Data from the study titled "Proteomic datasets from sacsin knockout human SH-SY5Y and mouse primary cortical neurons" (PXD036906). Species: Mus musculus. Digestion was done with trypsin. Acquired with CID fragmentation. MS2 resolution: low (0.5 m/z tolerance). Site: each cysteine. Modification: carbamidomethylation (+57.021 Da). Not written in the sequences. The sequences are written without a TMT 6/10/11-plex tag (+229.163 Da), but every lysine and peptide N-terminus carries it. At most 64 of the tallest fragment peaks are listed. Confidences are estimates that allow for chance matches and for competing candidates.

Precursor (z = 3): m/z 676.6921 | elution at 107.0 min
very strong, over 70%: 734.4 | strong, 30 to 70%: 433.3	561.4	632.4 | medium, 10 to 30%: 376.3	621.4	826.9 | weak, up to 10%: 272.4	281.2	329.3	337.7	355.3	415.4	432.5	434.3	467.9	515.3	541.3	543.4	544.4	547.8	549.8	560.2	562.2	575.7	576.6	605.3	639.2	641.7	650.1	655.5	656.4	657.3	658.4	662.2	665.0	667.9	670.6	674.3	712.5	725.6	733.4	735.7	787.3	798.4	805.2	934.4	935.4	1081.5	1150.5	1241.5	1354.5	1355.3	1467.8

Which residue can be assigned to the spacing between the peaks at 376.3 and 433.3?
The separation is 57.0, consistent with glycine (G) at residue mass 57.0.

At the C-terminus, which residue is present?
Lysine, written K.

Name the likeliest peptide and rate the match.
QDGQFEFCLLQGK
Reliability: 99%

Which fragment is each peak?
* 376.3 = y1
* 433.3 = y2
* 434.3 = y2 M+1
* 467.9 = b6(2+)
* 541.3 = b7(2+)
* 544.4 = y3-NH3
* 547.8 = y7(2+)
* 561.4 = y3
* 562.2 = y3 M+1
* 621.4 = b8(2+)
* 656.4 = y4-H2O
* 658.4 = b4
* 670.6 = precursor-H2O(3+)
* 734.4 = b10(2+)
* 798.4 = b11(2+)
* 826.9 = b12(2+) or y12-H2O(2+)
* 934.4 = b6
* 935.4 = b6 M+1
* 1081.5 = b7
* 1241.5 = b8
* 1354.5 = b9
* 1355.3 = b9 M+1

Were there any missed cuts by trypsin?
Zero.

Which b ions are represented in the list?
b4, b6, b7, b8, b9, b10 and b11.

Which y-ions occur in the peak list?
y1, y2, y3 and y7.